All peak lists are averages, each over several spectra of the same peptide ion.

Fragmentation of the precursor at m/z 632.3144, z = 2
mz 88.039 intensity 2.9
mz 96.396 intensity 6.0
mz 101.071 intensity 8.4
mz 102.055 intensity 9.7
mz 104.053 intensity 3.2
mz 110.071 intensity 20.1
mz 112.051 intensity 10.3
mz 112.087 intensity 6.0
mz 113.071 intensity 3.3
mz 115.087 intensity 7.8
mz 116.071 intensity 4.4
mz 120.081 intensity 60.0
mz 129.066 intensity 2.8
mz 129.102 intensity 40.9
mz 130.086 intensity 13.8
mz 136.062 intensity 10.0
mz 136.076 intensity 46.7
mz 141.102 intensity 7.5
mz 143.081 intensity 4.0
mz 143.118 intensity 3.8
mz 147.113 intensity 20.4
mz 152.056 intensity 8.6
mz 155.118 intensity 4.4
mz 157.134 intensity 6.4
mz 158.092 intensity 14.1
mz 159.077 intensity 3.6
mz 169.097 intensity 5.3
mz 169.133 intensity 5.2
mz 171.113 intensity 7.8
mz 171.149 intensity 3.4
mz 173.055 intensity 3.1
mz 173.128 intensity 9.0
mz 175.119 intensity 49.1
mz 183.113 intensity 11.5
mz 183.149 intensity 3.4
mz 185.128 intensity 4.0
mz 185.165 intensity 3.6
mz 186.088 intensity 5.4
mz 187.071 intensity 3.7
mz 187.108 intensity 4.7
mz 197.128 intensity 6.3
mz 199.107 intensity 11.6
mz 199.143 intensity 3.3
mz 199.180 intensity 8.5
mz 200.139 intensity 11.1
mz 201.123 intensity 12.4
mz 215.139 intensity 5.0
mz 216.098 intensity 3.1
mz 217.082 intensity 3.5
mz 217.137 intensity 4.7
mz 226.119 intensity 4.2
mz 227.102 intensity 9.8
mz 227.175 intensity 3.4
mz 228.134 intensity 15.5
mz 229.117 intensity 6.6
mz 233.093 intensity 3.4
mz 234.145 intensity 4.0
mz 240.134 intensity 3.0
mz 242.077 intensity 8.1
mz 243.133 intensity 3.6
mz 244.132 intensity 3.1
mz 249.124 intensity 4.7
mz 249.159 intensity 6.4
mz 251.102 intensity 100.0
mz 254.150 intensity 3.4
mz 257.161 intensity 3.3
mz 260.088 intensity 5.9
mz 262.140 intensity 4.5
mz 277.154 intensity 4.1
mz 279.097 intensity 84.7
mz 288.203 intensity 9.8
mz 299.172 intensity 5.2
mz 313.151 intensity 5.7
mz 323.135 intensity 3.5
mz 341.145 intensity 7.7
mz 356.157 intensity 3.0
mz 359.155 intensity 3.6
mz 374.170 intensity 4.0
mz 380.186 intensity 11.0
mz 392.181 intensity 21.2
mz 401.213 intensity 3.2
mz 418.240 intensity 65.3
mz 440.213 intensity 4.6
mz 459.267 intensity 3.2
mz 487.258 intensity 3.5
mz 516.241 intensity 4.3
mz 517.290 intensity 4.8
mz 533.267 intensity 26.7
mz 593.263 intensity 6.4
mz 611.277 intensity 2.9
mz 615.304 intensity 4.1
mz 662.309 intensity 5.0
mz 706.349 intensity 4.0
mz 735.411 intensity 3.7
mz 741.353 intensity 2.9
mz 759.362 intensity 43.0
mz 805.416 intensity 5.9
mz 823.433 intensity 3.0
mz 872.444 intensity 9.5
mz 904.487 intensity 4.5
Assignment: DYLLPEN[Deamidated]SGVR
Posterior probability: 0.99
Modifications: deamidation on N7; Chemical formula: C55H86N14O20; Monoisotopic mass: 1262.6143 Da; Order taken from the database: D1-Y2, S8-V10
Peak assignments: a1 (88.039) | imm E (102.055) | imm R-17 (112.087) | imm Y (136.076) | y1-17 (158.092) | y1 (175.119) | internal PE-28 (199.107) | internal LL-28 (199.180) | internal SGV-18 (226.119) | internal PE (227.102) | internal LL (227.175) | internal N[Deamidated]SG-18 (242.077) | internal SGV (244.132) | internal YL-28 (249.159) | a2 (251.102) | y2-17 (257.161) | internal N[Deamidated]SG (260.088) | internal YL (277.154) | b2 (279.097) | internal N[Deamidated]SGV (359.155) | b3-18 (374.170) | y7^2 (380.186) | b3 (392.181) | y4-17 (401.213) | y4 (418.240) | b4-18 (487.258) | y5-17 (516.241) | y5 (533.267) | y6 (662.309) | y7-18 (741.353) | y7 (759.362) | y8 (872.444)

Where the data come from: The biological source of the sample is Escherichia coli. Fragmented by HCD.